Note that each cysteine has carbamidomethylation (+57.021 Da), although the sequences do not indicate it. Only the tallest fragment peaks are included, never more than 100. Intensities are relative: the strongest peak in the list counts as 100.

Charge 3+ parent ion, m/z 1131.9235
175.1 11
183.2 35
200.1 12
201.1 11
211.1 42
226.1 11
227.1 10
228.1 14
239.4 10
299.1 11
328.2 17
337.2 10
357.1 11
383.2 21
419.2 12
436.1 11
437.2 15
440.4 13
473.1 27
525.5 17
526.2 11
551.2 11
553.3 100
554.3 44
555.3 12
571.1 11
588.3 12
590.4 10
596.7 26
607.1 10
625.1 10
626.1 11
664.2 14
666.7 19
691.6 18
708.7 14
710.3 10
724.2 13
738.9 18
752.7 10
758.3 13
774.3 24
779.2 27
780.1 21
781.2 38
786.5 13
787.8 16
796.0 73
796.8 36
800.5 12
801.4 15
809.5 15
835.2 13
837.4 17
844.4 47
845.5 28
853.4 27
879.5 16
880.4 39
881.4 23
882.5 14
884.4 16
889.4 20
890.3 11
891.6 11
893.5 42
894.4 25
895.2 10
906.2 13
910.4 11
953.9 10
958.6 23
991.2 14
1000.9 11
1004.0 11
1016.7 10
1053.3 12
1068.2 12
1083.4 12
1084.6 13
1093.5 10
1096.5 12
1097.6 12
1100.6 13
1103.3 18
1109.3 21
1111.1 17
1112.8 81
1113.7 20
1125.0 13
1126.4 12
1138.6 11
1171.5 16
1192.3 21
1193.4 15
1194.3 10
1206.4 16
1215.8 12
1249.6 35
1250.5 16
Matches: {"RILGLPETPDNSGPLGSVPIMGPSSFSVDNIAR": "high, 99%"}
Elemental formula: C148H241N41O48S
Calculated monoisotopic mass: 3392.7398 Da
Mass error: +2.6 ppm
Bond coverage: 12 of 32
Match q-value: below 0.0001
Protein match: Protein suppressor of sable (su(sable), P22293)
Location: 938-970
Protein's organism: Drosophila melanogaster
Precursor neutral mass: 3392.749 Da
Order not shown by the fragments: R1-L3, G4-L5, P6-T8, P9-N11, S12-L15, S17-V18, P19-M21, G22-F26, S27-V28, N30-A32
Fragment matches: 175.1 y1; 383.2 b3; 473.1 y4; 553.3 b5; 554.3 b5 isotope; 588.3 y5; 774.3 y7; 781.2 b15^2; 796.0 y15^2; 809.5 b16^2; 880.4 b8; 881.4 b8 isotope; 893.5 b18-H2O^2; 1206.4 b11; 1249.6 y12; 1250.5 y12 isotope

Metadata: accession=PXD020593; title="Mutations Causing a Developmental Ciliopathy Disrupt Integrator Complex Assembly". Species in the dataset: Drosophila melanogaster and Homo sapiens. Sample details: strain: S2. Proteins were subjected to digestion with trypsin. Spectra from Orbitrap Fusion. The fragment scans are low resolution (about ±0.5 m/z).